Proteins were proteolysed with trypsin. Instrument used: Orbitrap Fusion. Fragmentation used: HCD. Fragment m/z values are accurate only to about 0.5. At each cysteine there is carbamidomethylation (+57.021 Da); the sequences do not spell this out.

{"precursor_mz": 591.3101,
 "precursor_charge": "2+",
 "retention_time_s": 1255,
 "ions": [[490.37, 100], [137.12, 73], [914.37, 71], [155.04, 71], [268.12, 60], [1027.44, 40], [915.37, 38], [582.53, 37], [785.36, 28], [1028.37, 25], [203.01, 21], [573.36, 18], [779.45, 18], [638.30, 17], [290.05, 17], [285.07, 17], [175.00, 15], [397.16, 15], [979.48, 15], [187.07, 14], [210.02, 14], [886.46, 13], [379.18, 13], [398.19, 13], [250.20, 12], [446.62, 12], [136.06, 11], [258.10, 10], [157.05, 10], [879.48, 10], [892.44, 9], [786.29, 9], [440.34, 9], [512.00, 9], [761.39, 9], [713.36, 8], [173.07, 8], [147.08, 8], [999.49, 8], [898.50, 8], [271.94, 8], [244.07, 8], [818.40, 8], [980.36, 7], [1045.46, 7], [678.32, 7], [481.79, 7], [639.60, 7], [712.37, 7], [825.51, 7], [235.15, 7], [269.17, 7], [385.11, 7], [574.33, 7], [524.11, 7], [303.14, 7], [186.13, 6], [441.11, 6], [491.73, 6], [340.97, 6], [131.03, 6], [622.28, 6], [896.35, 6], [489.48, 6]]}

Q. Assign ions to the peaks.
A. y1 at 155.04 | y2 at 268.12 | y3 at 397.16 | y5 at 678.32 | y6 at 779.45 | y7 at 892.44 | y7^2+ at 446.62 | y8 at 979.48 | y8^2+ at 490.37 | b2 at 203.01 | b3 at 290.05 | b7 at 785.36 | b8 at 914.37 | b9 at 1027.44 | y1-18 at 137.12 | y2-18 at 250.20 | y3-18 at 379.18 | y6-18 at 761.39 | b3-18 at 271.94 | b4-18 at 385.11 | b8-18 at 896.35 | a2 at 175.00 | a9 at 999.49 | prec-18^2+ at 582.53 | b7 M+1 at 786.29 | b8 M+1 at 915.37 | y8 M+1 at 980.36 | b9 M+1 at 1028.37

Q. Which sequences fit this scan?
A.
1. SDSLTR(+10.01)DELK(+8.01) (99%)

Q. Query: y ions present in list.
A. y1, y2, y3, y5, y6, y7 and y8.

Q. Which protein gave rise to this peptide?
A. Cell division control protein 11 (CDC11, P32458), residues 173 to 182.